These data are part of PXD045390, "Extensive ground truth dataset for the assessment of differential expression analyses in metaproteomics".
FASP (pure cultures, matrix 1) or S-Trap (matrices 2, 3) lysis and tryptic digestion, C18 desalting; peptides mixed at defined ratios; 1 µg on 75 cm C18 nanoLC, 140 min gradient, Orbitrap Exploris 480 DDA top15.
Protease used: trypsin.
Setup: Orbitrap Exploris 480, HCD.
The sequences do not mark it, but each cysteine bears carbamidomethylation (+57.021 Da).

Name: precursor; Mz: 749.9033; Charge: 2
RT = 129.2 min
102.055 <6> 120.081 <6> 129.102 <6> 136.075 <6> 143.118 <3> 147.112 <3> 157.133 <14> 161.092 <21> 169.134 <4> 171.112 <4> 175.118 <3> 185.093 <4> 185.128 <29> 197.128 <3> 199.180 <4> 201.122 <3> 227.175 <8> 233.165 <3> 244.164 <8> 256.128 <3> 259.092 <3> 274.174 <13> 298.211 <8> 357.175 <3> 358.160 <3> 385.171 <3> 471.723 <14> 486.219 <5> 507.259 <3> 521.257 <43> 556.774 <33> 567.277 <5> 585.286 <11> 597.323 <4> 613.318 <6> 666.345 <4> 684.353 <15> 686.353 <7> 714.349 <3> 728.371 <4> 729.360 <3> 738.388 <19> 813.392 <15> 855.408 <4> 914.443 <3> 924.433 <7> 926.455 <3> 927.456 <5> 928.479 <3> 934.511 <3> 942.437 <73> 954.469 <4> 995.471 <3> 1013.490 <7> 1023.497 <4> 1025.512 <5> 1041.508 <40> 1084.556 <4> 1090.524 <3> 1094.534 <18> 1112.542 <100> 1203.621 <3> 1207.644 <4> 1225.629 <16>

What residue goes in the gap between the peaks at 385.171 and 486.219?
The separation is 101.048, consistent with threonine (T) at residue mass 101.048.

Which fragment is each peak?
Imm-E (102.055), internal-VA-CO (143.118), internal-AI-CO (157.133), y2 (161.092), internal-VA (171.112), b2 (185.093), internal-AI (185.128), internal-IL-CO (199.180), internal-TV (201.122), internal-IL (227.175), b3 (256.128), internal-EE (259.092), y3 (274.174), internal-AIL (298.211), a4 (357.175), internal-VEE (358.160), b4 (385.171), b5 (486.219), b6-H2O (567.277), b6 (585.286), internal-PAETVV (597.323), b7-H2O (666.345), b7 (684.353), b8 (813.392), a9 (914.443), b9-H2O (924.433), b9 (942.437), b10-H2O (1023.497), b10 (1041.508), b11-H2O (1094.534), b11 (1112.542), b12 (1225.629)

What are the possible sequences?
SPAETVVEEVAILAA (prob. 98%)

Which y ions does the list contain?
y2 and y3.

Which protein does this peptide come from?
DUF2170 family protein (pRL120087, Q1M516, Rhizobium johnstonii), residues 128 to 142; number of other genes with the same peptide: 2.

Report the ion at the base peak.
m/z 1112.542: b11, the first 11 residues (SPAETVVEEVA), charge 1+.